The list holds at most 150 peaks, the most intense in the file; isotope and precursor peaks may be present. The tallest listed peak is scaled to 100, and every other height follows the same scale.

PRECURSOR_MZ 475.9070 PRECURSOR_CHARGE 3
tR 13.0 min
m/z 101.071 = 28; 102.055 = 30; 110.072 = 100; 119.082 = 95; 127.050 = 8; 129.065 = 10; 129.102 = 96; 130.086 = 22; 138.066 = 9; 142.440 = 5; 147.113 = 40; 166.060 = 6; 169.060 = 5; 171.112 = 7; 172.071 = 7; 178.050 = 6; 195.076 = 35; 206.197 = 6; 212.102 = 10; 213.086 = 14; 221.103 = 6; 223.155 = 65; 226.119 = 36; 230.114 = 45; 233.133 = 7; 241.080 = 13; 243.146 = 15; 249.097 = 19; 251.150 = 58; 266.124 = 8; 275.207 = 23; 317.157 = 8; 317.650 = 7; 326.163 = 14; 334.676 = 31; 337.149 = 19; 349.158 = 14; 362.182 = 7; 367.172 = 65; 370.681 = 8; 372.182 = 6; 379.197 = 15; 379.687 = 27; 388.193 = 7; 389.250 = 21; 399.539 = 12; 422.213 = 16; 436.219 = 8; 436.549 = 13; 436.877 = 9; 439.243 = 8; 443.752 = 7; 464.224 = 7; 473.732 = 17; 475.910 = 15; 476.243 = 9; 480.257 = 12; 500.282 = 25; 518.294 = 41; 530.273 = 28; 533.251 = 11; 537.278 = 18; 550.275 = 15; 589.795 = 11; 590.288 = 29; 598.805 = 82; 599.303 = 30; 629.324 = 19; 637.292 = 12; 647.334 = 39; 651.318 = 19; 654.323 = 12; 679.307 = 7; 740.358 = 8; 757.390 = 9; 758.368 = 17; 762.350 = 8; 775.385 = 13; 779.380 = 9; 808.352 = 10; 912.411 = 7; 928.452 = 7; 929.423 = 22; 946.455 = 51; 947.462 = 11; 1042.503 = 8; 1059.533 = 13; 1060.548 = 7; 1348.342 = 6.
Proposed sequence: TQHIGNQEENKK
Probability: 99%
Formula: C58H96N20O22
Error: -1.1 ppm
Intensity explained: 73%
Precursor neutral mass: 1424.699 Da
Order taken from the database: T1-Q2
Annotation: 147.113 -> y1, 275.207 -> y2, 389.250 -> y3, 518.294 -> y4, 647.334 -> y5, 775.385 -> y6, 946.455 -> y8, 473.732 -> y8^2, 1059.533 -> y9, 530.273 -> y9^2, 598.805 -> y10^2, 399.539 -> y10^3, 230.114 -> b2, 367.172 -> b3, 480.257 -> b4, 537.278 -> b5, 651.318 -> b6, 326.163 -> b6^2, 779.380 -> b7, 129.102 -> y1-H2O, 130.086 -> y1-NH3, 500.282 -> y4-H2O, 629.324 -> y5-H2O, 757.390 -> y6-H2O, 758.368 -> y6-NH3, 379.197 -> y6-H2O^2, 379.687 -> y6-NH3^2, 436.219 -> y7-H2O^2, 928.452 -> y8-H2O, 929.423 -> y8-NH3, 1042.503 -> y9-NH3, 589.795 -> y10-H2O^2, 590.288 -> y10-NH3^2, 654.323 -> y11-NH3^2, 212.102 -> b2-H2O, 213.086 -> b2-NH3, 349.158 -> b3-H2O, 317.157 -> b6-H2O^2, 317.650 -> b6-NH3^2, 762.350 -> b7-NH3, 171.112 -> IG internal, 172.071 -> GN internal, 223.155 -> HI-CO internal, 243.146 -> NK internal, 251.150 -> HI internal, 266.124 -> QH internal, 422.213 -> HIGN internal, 101.071 -> immonium Q, 102.055 -> immonium E, 110.072 -> immonium H, 599.303 -> y10^2+i, 947.462 -> y8+i

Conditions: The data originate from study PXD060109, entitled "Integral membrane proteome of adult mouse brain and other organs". The sample comes from Mus musculus. Proteins were digested with trypsin.